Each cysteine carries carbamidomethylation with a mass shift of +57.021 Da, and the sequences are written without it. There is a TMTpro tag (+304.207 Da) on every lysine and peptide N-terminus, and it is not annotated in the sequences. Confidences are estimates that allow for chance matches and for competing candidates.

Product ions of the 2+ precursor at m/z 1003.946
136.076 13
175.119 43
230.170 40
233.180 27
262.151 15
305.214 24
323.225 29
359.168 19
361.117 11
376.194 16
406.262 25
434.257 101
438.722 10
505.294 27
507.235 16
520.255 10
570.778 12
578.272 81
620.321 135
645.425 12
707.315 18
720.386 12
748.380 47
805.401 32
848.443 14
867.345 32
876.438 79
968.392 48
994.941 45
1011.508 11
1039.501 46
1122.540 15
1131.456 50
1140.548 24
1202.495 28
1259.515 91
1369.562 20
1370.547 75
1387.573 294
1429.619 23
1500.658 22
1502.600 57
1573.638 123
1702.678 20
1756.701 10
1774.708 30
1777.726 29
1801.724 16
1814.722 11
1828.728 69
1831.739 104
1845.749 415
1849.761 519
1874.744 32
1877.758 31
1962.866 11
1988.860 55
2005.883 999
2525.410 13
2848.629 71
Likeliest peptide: EADQGAYTCEAMNSR [99%]
Theoretical neutral mass: 2005.8794 Da; Backbone bonds with an ion: 14 of 14; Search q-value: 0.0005; Observed mass: 2005.877 Da
Peak annotations: 175.119: y(1), 262.151: y(2), 376.194: y(3), 507.235: y(4), 578.272: y(5), 707.315: y(6), 867.345: y(7), 968.392: y(8), 1131.456: y(9), 1202.495: y(10), 1259.515: y(11), 1387.573: y(12), 1502.600: y(13), 1573.638: y(14), 434.257: b(1), 505.294: b(2), 620.321: b(3), 748.380: b(4), 805.401: b(5), 876.438: b(6), 1039.501: b(7), 1140.548: b(8), 1429.619: b(10), 1500.658: b(11), 359.168: y(3)-NH3, 1369.562: y(12)-H2O, 1370.547: y(12)-NH3, 1122.540: b(8)-H2O, 406.262: a(1), 720.386: a(4), 848.443: a(6), 1011.508: a(7), 994.941: parent-H2O^2, 361.117: internal-CEA, 136.076: Imm-Y, 305.214: whole tag

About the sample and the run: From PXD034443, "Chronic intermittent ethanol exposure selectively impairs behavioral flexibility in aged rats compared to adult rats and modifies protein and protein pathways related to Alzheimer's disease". Sample source (organism): Rattus norvegicus. Hippocampus homogenized in 8 M urea/HEPES by sonication, reduced with TCEP, alkylated with iodoacetamide, trypsin digested; TMTpro labelled, fractionated, phosphopeptides enriched for phospho runs; analysed on Q Exactive HF. The peptides come from proteins digested with trypsin. Measurements were performed with Q Exactive HF as the instrument.